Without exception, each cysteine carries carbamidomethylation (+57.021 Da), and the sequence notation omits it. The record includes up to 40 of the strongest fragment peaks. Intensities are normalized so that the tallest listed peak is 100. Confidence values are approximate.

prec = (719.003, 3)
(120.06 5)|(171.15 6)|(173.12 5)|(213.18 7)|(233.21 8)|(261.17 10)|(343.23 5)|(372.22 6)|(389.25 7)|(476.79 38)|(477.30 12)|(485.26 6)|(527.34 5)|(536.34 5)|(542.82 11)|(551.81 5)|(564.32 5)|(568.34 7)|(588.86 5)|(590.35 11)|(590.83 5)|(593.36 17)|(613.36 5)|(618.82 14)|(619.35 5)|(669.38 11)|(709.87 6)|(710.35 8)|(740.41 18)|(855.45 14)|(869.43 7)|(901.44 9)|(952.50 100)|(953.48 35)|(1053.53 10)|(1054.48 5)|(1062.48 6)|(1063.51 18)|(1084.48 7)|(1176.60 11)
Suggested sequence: IGGDAATTVN(deam)NSTPDFGFGGQK
Match probability: 70%
Competing matches: IGGDAATTVNN(deam)STPDFGFGGQK, 25%
Positional isomers that this scan does not fully resolve.
From protein: Far upstream element-binding protein 2 (KHSRP, Q92945) | Residues: 88-109 | Organism: Homo sapiens
What each peak is under the best match: 389.25 [y4+] | 536.34 [y5+] | 593.36 [y6+] | 740.41 [y7+] | 855.45 [y8+] | 952.50 [y9+] | 476.79 [y9++] | 1053.53 [y10+] | 527.34 [y10++] | 171.15 [b2+] | 343.23 [b4+] | 485.26 [b6+] | 901.44 [b10+] | 551.81 [b12++] | 372.22 [y4-NH3+] | 618.82 [y12-H2O++] | 568.34 [b7-H2O+] | 669.38 [b8-H2O+] | 1084.48 [b12-H2O+] | 542.82 [b12-H2O++] | 120.06 [Imm-F] | 953.48 [y9+ M+1] | 1054.48 [y10+ M+1]

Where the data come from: The biological material was derived from Homo sapiens. Peptides were generated by digestion with trypsin. MS/MS on Orbitrap Fusion Lumos, fragmentation by HCD. The fragment scans are low resolution (about ±0.5 m/z).